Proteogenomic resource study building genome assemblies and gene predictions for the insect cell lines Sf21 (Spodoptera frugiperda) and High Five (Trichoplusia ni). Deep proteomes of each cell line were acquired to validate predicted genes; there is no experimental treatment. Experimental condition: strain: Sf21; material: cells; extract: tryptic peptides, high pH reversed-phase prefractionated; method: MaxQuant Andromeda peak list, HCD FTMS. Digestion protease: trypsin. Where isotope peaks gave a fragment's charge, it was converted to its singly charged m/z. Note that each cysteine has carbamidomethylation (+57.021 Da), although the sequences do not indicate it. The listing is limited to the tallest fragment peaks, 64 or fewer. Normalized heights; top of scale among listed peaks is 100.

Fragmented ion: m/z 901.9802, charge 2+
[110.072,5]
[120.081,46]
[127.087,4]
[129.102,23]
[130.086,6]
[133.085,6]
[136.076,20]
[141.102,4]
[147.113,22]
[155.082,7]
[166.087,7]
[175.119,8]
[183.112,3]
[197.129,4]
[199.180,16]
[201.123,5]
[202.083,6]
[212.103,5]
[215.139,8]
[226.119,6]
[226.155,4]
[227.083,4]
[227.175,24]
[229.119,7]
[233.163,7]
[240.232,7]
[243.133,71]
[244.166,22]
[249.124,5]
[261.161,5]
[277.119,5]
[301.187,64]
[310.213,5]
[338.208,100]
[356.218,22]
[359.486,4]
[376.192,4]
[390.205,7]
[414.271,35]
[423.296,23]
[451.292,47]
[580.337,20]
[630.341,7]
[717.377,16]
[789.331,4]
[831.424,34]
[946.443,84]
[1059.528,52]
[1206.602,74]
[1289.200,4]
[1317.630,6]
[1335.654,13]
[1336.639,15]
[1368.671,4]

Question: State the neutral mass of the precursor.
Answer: 1801.946 Da, found by subtracting 1.00728 from the m/z and multiplying the difference by 2.

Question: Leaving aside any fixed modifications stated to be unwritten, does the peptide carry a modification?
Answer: No, none.

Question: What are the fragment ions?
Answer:
* 120.081 = immonium F
* 127.087 = int. GP-CO
* 129.102 = y1-H2O
* 130.086 = y1-NH3
* 147.113 = y1
* 155.082 = int. GP
* 199.180 = int. IL-CO
* 201.123 = int. LD-CO
* 202.083 = int. NS
* 215.139 = int. LE-CO
* 226.155 = y2-H2O
* 227.175 = int. IL
* 229.119 = int. LD
* 233.163 = int. FL-CO
* 243.133 = int. LE
* 244.166 = y2
* 249.124 = int. EF-CO
* 261.161 = int. FL
* 277.119 = int. EF
* 301.187 = y3
* 338.208 = b3-NH3
* 356.218 = int. LLE
* 390.205 = int. LEF
* 414.271 = y4
* 451.292 = b4-NH3
* 580.337 = b5-NH3
* 630.341 = y6
* 717.377 = y7
* 831.424 = y8
* 946.443 = y9
* 1059.528 = y10
* 1206.602 = y11
* 1317.630 = y12-H2O
* 1335.654 = y12

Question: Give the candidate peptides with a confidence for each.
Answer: QILLEFLDNSSELGPK (0.99)